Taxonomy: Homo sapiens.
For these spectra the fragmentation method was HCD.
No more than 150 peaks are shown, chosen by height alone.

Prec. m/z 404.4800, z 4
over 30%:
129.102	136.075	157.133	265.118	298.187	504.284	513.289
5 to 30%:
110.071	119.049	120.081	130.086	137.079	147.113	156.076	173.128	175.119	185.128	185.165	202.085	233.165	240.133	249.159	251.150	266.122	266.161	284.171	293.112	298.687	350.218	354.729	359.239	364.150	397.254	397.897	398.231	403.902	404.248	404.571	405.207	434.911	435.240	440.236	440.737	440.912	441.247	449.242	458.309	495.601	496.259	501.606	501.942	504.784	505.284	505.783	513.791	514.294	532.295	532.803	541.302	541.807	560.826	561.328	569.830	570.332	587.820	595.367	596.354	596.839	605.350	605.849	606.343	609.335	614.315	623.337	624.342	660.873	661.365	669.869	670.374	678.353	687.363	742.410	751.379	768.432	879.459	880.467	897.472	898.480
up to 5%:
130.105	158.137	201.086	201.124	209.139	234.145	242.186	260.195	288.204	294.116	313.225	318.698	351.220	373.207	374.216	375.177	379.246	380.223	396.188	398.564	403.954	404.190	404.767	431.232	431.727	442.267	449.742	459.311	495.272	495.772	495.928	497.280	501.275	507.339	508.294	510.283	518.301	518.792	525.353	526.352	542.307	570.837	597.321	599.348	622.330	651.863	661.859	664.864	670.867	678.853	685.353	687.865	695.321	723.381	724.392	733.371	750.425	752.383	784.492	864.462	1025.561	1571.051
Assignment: LYEALKENEKLHK
ID confidence: 90%
Chemical formula: C73H119N19O22 | Calculated monoisotopic mass: 1613.8777 Da | Precursor mass error: +8.2 ppm | Matched intensity: 57% | Backbone bonds with an ion: 11 of 12 | Neutral mass: 1613.891 Da | Order taken from the database: N8-E9
Ion assignments:
136.075 → immonium Y
129.102 → y1-H2O
157.133 → internal AL-CO
513.289 → y8 2+
265.118 → internal YE-CO
504.284 → y8-H2O 2+
605.350 → y10 2+
504.784 → y8-H2O 2+ isotope
569.830 → y9 2+
513.791 → y8 2+ isotope
147.113 → y1
110.071 → immonium H
897.472 → y7
293.112 → internal YE
669.869 → y11 2+
249.159 → a2
266.161 → y2-H2O
605.849 → y10 2+ isotope
440.236 → y7-H2O 2+
130.086 → y1-NH3
449.242 → y7 2+
879.459 → y7-H2O
660.873 → y11-H2O 2+
185.128 → internal AL
596.839 → y10-NH3 2+
397.254 → y3
880.467 → y7-H2O isotope
364.150 → internal YEA
505.284 → y8-H2O 2+ 2nd isotope
251.150 → internal LH
560.826 → y9-H2O 2+
440.737 → y7-H2O 2+ isotope
561.328 → y9-H2O 2+ isotope
670.374 → y11 2+ isotope
284.171 → y2
661.365 → y11-NH3 2+
768.432 → y6
137.079 → immonium Y isotope
898.480 → y7 isotope
514.294 → y8 2+ 2nd isotope
266.122 → internal YE-CO isotope
570.332 → y9 2+ isotope
505.783 → y8-H2O 2+ 3rd isotope
380.223 → y9 3+
442.267 → internal EALK
379.246 → y3-H2O
242.186 → internal LK
525.353 → y4
501.275 → y12 3+
130.105 → y1-H2O isotope
449.742 → y7 2+ isotope
1025.561 → y8
201.086 → internal EA
570.837 → y9 2+ 2nd isotope
507.339 → y4-H2O
158.137 → internal AL-CO isotope
313.225 → internal ALK
318.698 → y5-H2O 2+
750.425 → y6-H2O
526.352 → y4 isotope
294.116 → internal YE isotope